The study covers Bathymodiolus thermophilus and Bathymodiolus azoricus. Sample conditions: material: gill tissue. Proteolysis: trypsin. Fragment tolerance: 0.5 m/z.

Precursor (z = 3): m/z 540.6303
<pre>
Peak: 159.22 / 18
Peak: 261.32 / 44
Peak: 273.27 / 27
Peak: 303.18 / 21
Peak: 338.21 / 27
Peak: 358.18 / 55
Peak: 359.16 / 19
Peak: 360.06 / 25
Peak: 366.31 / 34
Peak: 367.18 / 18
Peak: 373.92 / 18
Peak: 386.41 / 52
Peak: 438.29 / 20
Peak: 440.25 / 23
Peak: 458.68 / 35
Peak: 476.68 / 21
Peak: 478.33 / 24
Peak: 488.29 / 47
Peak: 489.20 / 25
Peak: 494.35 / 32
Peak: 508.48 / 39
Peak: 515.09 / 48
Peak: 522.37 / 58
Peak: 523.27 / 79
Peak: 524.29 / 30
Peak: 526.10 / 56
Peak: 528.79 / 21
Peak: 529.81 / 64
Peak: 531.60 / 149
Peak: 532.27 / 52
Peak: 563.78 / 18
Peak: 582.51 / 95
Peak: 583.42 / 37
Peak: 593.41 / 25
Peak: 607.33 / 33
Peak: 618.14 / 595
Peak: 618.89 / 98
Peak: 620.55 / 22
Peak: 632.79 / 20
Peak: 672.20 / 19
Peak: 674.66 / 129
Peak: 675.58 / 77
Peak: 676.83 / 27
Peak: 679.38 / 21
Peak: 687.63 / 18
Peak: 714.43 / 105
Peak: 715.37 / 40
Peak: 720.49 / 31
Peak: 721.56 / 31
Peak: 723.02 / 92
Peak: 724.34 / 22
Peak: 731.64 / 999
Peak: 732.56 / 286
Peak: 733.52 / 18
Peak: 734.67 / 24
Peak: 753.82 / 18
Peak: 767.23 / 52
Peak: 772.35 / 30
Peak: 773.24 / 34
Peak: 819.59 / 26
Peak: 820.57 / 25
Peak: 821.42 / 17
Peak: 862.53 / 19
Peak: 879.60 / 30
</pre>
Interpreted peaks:
y2: 303.18
y10 2+: 582.51
y11 2+: 618.14
y12 2+: 674.66
y13 2+: 731.64
b5-NH3: 440.25
Sequence: SANIALVLYADGERK
P(correct): 0.99
Elemental formula: C71H118N20O23; Calculated mass: 1618.8679 Da; Error: +0.7 ppm; Bonds covered: 5 of 14; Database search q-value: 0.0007; Observed mass: 1618.869 Da